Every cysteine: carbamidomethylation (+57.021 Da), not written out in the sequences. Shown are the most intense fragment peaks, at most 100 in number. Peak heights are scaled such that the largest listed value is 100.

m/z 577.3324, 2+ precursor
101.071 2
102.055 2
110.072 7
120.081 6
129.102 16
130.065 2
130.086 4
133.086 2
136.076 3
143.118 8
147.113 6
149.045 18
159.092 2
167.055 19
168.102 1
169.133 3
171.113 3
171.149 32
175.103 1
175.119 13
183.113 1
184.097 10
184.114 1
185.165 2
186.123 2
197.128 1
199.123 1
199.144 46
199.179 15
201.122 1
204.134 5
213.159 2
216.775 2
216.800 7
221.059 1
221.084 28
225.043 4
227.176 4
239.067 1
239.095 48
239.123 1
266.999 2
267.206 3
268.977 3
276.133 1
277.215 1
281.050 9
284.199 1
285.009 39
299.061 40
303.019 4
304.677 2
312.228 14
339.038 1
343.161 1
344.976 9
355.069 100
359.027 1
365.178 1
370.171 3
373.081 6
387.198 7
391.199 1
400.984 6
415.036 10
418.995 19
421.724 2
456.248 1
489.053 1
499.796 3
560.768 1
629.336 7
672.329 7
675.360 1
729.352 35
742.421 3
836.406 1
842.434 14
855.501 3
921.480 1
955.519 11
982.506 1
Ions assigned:
171.15 a2+
175.12 y1+
199.14 b2+
284.20 internal LIG
312.23 b3+
343.16 internal GGK(+100.02)
365.18 y6++
370.17 y3-NH3+
387.20 y3+
421.72 y7++
456.25 internal IGGK(+100.02)
672.33 y5+
729.35 y6+
842.43 y7+
955.52 y8+
Proposed sequence: VVLIGGK(+100.02)PDR
Posterior probability: 99%
Alternatives: nothing close
Monoisotopic mass: 1152.6503 Da
Bonds covered: 6 of 9
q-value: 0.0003
Observed mass: 1152.650 Da
Residues the ladder does not order: G6-K7, P8-D9

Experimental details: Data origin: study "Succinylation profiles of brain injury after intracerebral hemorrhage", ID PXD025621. The sample was obtained from Mus musculus. Sample conditions: strain: C57BL/6; material: brain tissue; treatment: sham (saline injection); time: 3 days after surgery; extract: succinyllysine-enriched peptides. The peptides come from proteins digested with trypsin. Fragmentation was carried out by HCD, with Q Exactive HF as the instrument.